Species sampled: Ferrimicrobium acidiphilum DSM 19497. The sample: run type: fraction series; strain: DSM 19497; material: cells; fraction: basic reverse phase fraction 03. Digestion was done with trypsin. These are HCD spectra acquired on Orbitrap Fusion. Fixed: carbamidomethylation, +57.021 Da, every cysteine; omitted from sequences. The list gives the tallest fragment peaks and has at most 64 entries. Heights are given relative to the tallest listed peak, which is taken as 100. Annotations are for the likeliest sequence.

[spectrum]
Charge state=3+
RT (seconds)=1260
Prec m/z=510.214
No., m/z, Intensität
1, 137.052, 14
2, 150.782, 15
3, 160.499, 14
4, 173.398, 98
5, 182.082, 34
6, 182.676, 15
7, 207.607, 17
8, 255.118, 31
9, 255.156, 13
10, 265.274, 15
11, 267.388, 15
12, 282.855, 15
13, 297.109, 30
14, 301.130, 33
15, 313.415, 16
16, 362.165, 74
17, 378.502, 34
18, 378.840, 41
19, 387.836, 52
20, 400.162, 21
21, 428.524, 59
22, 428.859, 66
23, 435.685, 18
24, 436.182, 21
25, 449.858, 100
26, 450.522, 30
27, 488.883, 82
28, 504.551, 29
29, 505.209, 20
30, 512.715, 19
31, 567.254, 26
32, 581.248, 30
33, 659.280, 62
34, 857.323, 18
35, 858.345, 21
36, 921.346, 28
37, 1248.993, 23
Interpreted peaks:
182.082 y1
255.118 b4^2+
297.109 y2
301.130 b2
362.165 b6^2+
435.685 b7^2+
488.883 precursor-CH4SO^3+
505.209 y4
512.715 b9^2+
581.248 b10^2+
659.280 y6
921.346 y8
Possible peptides:
- HYAHVDM[Oxidation]PGHADY, 0.99
Modified residues: oxidation on M7
Elemental formula: C67H89N19O21S
Matched intensity: 37%
Protein: Elongation factor Tu (tuf, A0A0D8FWX0)
Protein's organism: Ferrimicrobium acidiphilum
Observed mass: 1527.620 Da
Order not fixed by the main ion series: H1-Y2, A3-H4, P8-G9